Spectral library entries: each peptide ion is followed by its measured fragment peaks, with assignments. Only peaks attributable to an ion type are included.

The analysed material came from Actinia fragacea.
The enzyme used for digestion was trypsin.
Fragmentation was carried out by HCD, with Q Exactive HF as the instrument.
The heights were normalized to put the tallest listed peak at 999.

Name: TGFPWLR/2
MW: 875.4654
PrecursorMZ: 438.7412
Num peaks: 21
120.081 999 imm F
131.082 53 a2
158.093 13 y1-17
159.077 145 b2
175.119 132 y1
256.145 35 internal PW-28
271.177 18 y2-17
284.140 75 internal PW
286.171 274 y4^2
288.134 15 b3-18
288.203 44 y2
306.145 19 b3
359.706 27 y5^2
397.223 23 internal PWL
457.255 16 y3-17
474.283 150 y3
553.323 13 y4-18
554.308 38 y4-17
571.335 819 y4
718.402 75 y5
775.425 78 y6
Estimated confidence: 99%

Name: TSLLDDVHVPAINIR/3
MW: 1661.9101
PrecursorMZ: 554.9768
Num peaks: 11
110.071 151 imm H
161.091 120 a2
175.118 101 y1
189.086 224 b2
467.186 104 internal DDVH
624.834 126 y11^2
681.376 148 y12^2
683.416 999 y6
737.917 116 y13^2
782.484 265 y7
919.547 135 y8
Estimated confidence: 99%